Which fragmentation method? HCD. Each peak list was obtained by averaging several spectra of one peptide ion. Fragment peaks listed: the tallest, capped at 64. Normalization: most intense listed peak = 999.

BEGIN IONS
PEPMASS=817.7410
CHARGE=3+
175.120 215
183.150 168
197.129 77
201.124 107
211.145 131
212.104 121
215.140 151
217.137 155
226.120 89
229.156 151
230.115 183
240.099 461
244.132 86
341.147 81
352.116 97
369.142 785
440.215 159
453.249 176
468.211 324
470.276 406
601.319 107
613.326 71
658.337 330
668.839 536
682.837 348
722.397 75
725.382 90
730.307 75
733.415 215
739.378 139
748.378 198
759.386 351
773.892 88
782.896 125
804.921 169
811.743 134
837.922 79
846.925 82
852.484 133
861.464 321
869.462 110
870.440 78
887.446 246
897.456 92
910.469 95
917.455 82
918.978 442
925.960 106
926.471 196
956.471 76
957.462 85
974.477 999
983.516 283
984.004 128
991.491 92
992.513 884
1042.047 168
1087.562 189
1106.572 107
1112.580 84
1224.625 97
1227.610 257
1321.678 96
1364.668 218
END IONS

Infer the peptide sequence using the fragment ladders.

For the precursor at m/z 817.7410 in charge state 3+, the neutral mass is 2450.201 Da.

y ladder, read from the C-terminal end, beginning with water plus a proton (19.018):
y1 175.120: +156.102 = R
y ion 470.276: +295.156 = a gap (residues unknown)
y ion 601.319: +131.043 = M
y ion 658.337: +57.018 = G
y ion 759.386: +101.049 = T
y ion 887.446: +128.060 = Q
y ion 974.477: +87.031 = S
y ion 1087.562: +113.085 = L/I
y ion 1224.625: +137.063 = H
Interval from the last y ion to the full peptide (MH+): 1226.58 = a gap (residues unknown)

b-ion ladder, read starting at the N-terminus, from a single proton (1.007):
b ion 240.099: +239.092 = a gap (residues unknown)
b ion 369.142: +129.043 = E
b ion 468.211: +99.069 = V
b ion 730.307: +262.096 = a gap consistent with D + F, or M + M
b ion 956.471: +226.164 = perhaps L/I + L/I
b ion 1112.580: +156.109 = R
b ion 1227.610: +115.030 = D
b ion 1364.668: +137.058 = H

So far the sequence reads {239.092}EV{262.096}{226.164}RDHLSQTGM{295.156}R, with masses in place of the unread parts. Mass does not tell L from I, so L stands for either.

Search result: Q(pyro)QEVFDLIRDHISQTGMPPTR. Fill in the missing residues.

239.092 Da is Q(pyro)Q, whose residues add up to 239.091.
262.096 Da is FD, whose residues add up to 262.095.
226.164 Da is LI, whose residues add up to 226.168.
295.156 Da is PPT, whose residues add up to 295.153.
Whole peptide: calculated 2450.201 Da, measured 2450.201.

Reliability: 99%
Annotation: y1 = 175.12, int. IS = 201.12, a2 = 212.10, int. QT = 230.12, b2 = 240.10, a3 = 341.15, b3-NH3 = 352.12, b3 = 369.14, a4 = 440.22, y4-NH3 = 453.25, b4 = 468.21, y4 = 470.28, y5 = 601.32, y6 = 658.34, b11++ = 682.84, b6 = 730.31, b12++ = 739.38, y13++ = 748.38, y7 = 759.39, b13-H2O++ = 773.89, b13++ = 782.90, y14++ = 804.92, p-H2O+++ = 811.74, b14-H2O++ = 837.92, b14++ = 846.93, y15++ = 861.46, y8 = 887.45, b15++ = 897.46, y16-NH3++ = 910.47, b16-NH3++ = 917.46, y16++ = 918.98, b16++ = 925.96, b16++ isotope = 926.47, b8 = 956.47, b8 isotope = 957.46, y9 = 974.48, y17-H2O++ = 983.52, y17-NH3++ = 984.00, y17++ = 992.51, y18++ = 1042.05, y10 = 1087.56, y19++ = 1106.57, b9 = 1112.58, y11 = 1224.63, b10 = 1227.61, b11 = 1364.67